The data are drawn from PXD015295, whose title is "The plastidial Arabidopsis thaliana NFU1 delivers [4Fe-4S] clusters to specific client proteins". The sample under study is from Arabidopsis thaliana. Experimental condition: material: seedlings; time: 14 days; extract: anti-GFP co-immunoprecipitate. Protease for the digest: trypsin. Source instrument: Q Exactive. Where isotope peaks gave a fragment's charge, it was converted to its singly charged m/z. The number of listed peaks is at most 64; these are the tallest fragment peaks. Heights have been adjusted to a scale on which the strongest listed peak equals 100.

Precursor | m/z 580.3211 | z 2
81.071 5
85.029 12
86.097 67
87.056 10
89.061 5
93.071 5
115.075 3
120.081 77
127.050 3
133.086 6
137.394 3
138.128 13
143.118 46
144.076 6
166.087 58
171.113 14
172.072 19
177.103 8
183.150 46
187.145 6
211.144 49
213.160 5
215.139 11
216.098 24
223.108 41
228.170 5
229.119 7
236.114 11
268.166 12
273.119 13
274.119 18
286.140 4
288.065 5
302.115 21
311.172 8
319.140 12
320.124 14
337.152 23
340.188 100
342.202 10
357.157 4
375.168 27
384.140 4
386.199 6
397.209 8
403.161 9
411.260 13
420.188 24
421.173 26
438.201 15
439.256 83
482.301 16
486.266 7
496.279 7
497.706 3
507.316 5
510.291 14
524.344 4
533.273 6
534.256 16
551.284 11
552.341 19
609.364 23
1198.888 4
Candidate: GLPLEVITNGF (0.99)
PTMs: none | Theoretical neutral mass: 1158.6285 Da | Error: -0.7 ppm | Matched intensity: 80% | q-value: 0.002 | Peptide ends: one end was not made by the enzyme | Order taken from the database: G1-L2, L4-E5
Annotated peaks:
* 86.097 = Imm-L/I
* 87.056 = Imm-N
* 120.081 = Imm-F
* 143.118 = a2+
* 144.076 = int NG-CO
* 166.087 = y1+
* 171.113 = b2+
* 172.072 = int NG
* 183.150 = int LP-CO
* 187.145 = int IT-CO
* 211.144 = int LP
* 213.160 = int VI
* 215.139 = int IT
* 216.098 = int TN
* 223.108 = y2+
* 229.119 = int EV
* 268.166 = b3+
* 273.119 = int TNG
* 319.140 = y3-H2O+
* 320.124 = y3-NH3+
* 337.152 = y3+
* 340.188 = int PLE
* 342.202 = int LEV
* 420.188 = y4-H2O+
* 421.173 = y4-NH3+
* 438.201 = y4+
* 439.256 = int PLEV
* 482.301 = a5+
* 510.291 = b5+
* 533.273 = y5-H2O+
* 534.256 = y5-NH3+
* 551.284 = y5+
* 552.341 = int PLEVI
* 609.364 = b6+